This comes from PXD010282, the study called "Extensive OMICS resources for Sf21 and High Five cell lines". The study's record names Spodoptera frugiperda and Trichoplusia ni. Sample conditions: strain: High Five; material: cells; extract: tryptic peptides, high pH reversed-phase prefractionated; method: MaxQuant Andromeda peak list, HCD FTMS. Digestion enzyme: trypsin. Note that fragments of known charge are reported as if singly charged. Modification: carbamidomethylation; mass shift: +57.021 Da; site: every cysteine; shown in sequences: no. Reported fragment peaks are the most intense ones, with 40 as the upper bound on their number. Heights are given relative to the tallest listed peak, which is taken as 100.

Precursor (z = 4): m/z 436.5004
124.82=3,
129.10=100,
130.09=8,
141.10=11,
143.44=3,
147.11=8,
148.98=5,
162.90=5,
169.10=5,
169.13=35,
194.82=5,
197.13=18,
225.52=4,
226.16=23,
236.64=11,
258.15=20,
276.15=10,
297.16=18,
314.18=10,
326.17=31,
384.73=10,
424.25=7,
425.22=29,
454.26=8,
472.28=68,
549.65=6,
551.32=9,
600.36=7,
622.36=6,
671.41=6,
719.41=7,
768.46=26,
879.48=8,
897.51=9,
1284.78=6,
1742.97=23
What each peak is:
  147.11 y_1
  276.15 y_2
  472.28 y_4
  236.64 y_4++
  600.36 y_5
  671.41 y_6
  768.46 y_7
  384.73 y_7++
  897.51 y_8
  169.10 b_2
  297.16 b_3
  425.22 b_4
  129.10 y_1-H2O
  130.09 y_1-NH3
  258.15 y_2-H2O
  454.26 y_4-H2O
  879.48 y_8-H2O
  141.10 a_2
  1742.97 parent
  169.13 int(PV-CO)
  197.13 int(PV)
  226.16 int(PK)
  326.17 int(PVE)
  622.36 int(PVEPAK)
Interpretation: PAQQPKPVEPAKPVEK
Match confidence: firm
Close rivals: none
Modifications: none | Formula: C79H131N21O23 | Calculated mass: 1741.9727 Da | Bond coverage: 10 of 15 | Order not fixed by the main ion series: P1-A2, P5-V8, P13-V14